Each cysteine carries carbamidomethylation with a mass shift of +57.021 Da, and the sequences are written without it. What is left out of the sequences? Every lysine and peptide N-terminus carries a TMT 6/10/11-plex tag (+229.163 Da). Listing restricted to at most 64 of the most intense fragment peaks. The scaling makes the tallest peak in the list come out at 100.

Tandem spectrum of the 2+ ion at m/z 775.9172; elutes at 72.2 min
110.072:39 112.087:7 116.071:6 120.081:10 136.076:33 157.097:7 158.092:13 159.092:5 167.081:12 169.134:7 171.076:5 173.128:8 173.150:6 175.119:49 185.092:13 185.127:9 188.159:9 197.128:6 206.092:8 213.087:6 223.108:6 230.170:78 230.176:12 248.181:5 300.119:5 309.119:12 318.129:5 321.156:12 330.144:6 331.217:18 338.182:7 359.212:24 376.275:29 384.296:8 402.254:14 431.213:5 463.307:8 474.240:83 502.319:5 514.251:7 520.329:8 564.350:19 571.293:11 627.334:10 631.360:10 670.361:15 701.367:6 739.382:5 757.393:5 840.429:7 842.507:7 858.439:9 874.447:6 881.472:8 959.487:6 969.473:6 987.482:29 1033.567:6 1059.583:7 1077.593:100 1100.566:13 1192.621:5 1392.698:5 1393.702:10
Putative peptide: EDPVSTELIYR (99%)
PTMs: only the fixed ones
Calculated mass: 1549.8191 Da
Share of listed intensity explained: 69%
Bond coverage: 10 of 10
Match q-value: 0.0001
Protein match: Unconventional myosin-VIIb (MYO7B, Q6PIF6)
Position in protein: 1298-1308
Species: Homo sapiens
Observed mass: 1549.820 Da
Residues the ladder does not order: none
Labelled peaks:
175.12	y1
338.18	y2
564.35	y4
881.47	y7
1077.59	y9
1192.62	y10
359.21	b1
474.24	b2
571.29	b3
670.36	b4
757.39	b5
858.44	b6
987.48	b7
1100.57	b8
158.09	y1-NH3
321.16	y2-NH3
1059.58	y9-H2O
739.38	b5-H2O
840.43	b6-H2O
969.47	b7-H2O
331.22	a1
959.49	a7
169.13	int(PV-CO)
185.09	int(DP-CO)
197.13	int(PV)
213.09	int(DP)
300.12	int(STE-H2O)
318.13	int(STE)
431.21	int(STEL)
514.25	int(PVSTE)
627.33	int(PVSTEL)
112.09	imm R-NH3
136.08	imm Y
230.17	intact tag

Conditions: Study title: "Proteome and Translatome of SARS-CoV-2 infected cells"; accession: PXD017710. Biological source: Homo sapiens. Conditions of this sample: run type: fraction series; material: cells; fraction: 1. Peptides were produced with trypsin as the protease. Which instrument and fragmentation? Q Exactive HF and HCD.